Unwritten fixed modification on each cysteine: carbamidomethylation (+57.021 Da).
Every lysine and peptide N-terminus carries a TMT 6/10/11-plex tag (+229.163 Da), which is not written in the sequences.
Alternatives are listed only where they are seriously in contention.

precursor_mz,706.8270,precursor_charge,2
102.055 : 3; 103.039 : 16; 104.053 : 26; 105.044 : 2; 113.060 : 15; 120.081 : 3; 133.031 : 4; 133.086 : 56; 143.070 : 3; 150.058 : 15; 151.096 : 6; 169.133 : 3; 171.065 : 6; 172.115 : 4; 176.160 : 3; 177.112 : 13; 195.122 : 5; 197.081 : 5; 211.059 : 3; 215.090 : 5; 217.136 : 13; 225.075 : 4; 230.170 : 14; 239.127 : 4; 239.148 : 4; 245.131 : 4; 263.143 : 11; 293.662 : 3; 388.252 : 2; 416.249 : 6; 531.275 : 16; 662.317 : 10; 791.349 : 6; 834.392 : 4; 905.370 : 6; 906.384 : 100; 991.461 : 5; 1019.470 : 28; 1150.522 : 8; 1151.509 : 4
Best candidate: WDMEDIMLM
Match confidence: 99%
Elemental formula: C59[13C]4H98N11[15N]O18S3
Monoisotopic mass: 1411.6389 Da
Precursor mass error: +0.4 ppm
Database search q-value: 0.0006
Source protein: Deoxyribonuclease-1 (DNASE1, Q4AEE3)
Taxon: Equus caballus
Measured neutral mass: 1411.639 Da
Termini: one end was not made by the enzyme
Residues whose order the peaks leave open: none
Ion assignments:
ion	m/z
imm(E)	102.055
imm(M)	104.053
y1	150.058
tag ion	230.170
y2-H2O	245.131
y2	263.143
a1	388.252
b1	416.249
b2	531.275
b3	662.317
b4	791.349
b5	906.384
b6	1019.470
b7	1150.522

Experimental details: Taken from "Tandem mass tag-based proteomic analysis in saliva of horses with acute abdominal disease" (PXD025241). The biological source of the sample is Equus caballus. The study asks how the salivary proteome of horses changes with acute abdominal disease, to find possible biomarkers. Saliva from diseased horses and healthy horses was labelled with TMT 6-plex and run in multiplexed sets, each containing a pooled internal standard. Sample details: material: saliva; mixed conditions: acute abdominal disease and healthy horses with pooled internal standard. Protease for the digest: trypsin. Data were collected on Q Exactive Plus.